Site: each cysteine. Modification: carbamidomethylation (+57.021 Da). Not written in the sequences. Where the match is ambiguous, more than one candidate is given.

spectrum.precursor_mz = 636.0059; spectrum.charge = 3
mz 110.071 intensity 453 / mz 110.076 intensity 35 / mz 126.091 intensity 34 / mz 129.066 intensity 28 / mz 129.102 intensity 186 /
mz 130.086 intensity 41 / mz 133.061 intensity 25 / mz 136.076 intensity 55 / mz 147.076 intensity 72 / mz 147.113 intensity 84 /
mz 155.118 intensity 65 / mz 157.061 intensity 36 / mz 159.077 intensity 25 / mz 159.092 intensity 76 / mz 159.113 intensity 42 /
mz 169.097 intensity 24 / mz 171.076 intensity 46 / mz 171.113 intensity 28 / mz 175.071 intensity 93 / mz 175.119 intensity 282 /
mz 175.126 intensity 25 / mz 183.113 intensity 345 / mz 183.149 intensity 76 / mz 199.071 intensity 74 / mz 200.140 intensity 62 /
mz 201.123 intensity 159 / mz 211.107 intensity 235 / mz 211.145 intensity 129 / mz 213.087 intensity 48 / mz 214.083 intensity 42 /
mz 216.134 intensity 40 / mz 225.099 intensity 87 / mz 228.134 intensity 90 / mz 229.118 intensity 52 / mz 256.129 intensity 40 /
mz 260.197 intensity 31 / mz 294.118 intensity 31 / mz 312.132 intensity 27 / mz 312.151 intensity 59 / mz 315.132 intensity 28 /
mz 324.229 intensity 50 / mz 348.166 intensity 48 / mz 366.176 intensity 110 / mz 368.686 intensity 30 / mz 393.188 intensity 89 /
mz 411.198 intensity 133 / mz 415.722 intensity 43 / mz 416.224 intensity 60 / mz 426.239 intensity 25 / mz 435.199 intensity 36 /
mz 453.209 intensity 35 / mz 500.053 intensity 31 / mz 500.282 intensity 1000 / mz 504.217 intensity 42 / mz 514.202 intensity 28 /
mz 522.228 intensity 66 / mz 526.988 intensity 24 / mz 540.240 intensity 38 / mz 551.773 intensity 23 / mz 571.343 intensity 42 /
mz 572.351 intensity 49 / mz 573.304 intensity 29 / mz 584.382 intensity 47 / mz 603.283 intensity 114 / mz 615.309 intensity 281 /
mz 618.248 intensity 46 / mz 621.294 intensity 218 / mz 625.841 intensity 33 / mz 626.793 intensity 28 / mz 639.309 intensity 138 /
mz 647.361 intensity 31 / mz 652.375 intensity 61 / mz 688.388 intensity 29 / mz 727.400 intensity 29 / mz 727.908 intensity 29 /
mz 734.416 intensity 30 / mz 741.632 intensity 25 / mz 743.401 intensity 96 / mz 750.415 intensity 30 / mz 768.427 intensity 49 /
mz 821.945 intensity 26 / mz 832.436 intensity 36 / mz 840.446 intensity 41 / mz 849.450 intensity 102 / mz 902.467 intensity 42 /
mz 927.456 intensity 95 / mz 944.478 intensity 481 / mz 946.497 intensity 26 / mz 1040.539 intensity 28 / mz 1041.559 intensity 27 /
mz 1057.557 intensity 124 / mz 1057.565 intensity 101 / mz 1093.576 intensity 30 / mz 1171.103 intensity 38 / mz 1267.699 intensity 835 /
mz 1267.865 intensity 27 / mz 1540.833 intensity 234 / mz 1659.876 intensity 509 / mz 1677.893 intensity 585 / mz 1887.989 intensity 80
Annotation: 175.119 y1+ +R | 500.282 y4+ +PID | 615.309 y5+ +D | 743.401 y6+ +K | 415.722 y7++ +S | 944.478 y8+ +N | 1057.565 y9+ +L | 1267.699 y11+ +PL | 727.400 y13++ +SV | 1540.833 y14+ +S | 1677.893 y15+ +H | 229.118 b2+ +[Acetyl]-SV | 366.176 b3+ +H | 453.209 b4+ +S | 540.240 b5+ +S | 639.309 b6+ +V | 368.686 b7++ +P | 849.450 b8+ +L | 927.456 y8-NH3+ | 1040.539 y9-NH3+ | 625.841 y11-NH3++ | 1659.876 y15-H2O+ | 211.107 b2-H2O+ | 348.166 b3-H2O+ | 435.199 b4-H2O+ | 522.228 b5-H2O+ | 621.294 b6-H2O+ | 416.224 b8-H2O++ | 573.304 b11-H2O++ | 201.123 a2+ | 147.076 int(SS-CO) | 157.061 int(SS-H2O) | 175.071 int(SS) | 183.149 int(PL-CO) | 200.140 int(LN-CO) | 211.145 int(PL) | 213.087 int(DP) | 216.134 int(SK) | 225.099 int(HS) | 228.134 int(LN) | 294.118 int(HSS-H2O) | 312.132 int(HSS) | 324.229 int(PLL) | 411.198 int(VHSS) | 110.071 imm H | 727.908 y13++ M+1
Matches: {"[Acetyl]-SVHSSVPLLNSKDPIDR": "85%"}
Modifications: acetylation on the N-terminus
Molecular formula: C82H136N24O28
Theoretical neutral mass: 1904.9956 Da
Precursor mass error: +0.1 ppm
Share of listed intensity explained: 73%
Backbone bonds with an ion: 13 of 16
Observed mass: 1904.996 Da
Stretches of unproven order: S1-V2, P14-D16

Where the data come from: Taxon: Homo sapiens. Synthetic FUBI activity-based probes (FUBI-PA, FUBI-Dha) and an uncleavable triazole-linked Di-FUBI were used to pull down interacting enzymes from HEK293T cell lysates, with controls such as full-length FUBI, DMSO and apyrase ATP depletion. Conditions of this sample: strain: HEK293T; material: cell lysate pulldown; extract: neutravidin affinity pulldown. enzyme=trypsin. Instrument for these spectra: Orbitrap Exploris 480. Where isotope peaks gave a fragment's charge, it was converted to its singly charged m/z.